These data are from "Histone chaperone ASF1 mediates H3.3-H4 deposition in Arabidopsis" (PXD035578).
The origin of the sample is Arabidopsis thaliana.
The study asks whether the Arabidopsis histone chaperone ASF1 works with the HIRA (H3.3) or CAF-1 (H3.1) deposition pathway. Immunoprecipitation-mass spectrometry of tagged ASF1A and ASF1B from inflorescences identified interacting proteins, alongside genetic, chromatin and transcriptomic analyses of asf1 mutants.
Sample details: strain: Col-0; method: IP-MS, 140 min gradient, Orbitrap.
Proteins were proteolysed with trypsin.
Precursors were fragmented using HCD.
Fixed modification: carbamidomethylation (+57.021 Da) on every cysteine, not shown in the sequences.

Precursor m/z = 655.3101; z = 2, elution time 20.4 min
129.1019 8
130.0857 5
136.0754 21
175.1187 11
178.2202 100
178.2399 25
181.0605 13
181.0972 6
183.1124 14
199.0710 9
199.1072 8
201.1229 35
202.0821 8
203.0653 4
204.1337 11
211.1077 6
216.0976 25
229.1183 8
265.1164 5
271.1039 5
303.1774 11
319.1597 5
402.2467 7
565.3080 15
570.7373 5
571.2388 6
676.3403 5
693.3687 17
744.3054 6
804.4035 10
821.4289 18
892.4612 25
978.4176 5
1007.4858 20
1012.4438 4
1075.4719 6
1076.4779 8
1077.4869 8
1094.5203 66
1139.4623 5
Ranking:
#1 SQSDAQQYVQR, probability 0.99
Mods: none; Explained intensity: 47%; Bond coverage: 9 of 10; Neutral mass: 1308.606 Da; Cleavage: one end was not made by the enzyme; Stretches of unproven order: S1-Q2
Interpreted peaks:
129.1019 8 unknown
130.0857 5 unknown
136.0754 21 immonium Y
175.1187 11 y1
178.2202 100 unknown
178.2399 25 unknown
181.0605 13 unknown
181.0972 6 unknown
183.1124 14 unknown
199.0710 9 b2-NH3
199.1072 8 unknown
201.1229 35 unknown
202.0821 8 unknown
203.0653 4 internal SD
204.1337 11 unknown
211.1077 6 unknown
216.0976 25 b2
229.1183 8 unknown
265.1164 5 unknown
271.1039 5 unknown
303.1774 11 y2
319.1597 5 unknown
402.2467 7 y3
565.3080 15 y4
570.7373 5 unknown
571.2388 6 unknown
676.3403 5 y5-NH3
693.3687 17 y5
744.3054 6 unknown
804.4035 10 y6-NH3
821.4289 18 y6
892.4612 25 y7
978.4176 5 unknown
1007.4858 20 y8
1012.4438 4 unknown
1075.4719 6 unknown
1076.4779 8 unknown
1077.4869 8 y9-NH3
1094.5203 66 y9
1139.4623 5 unknown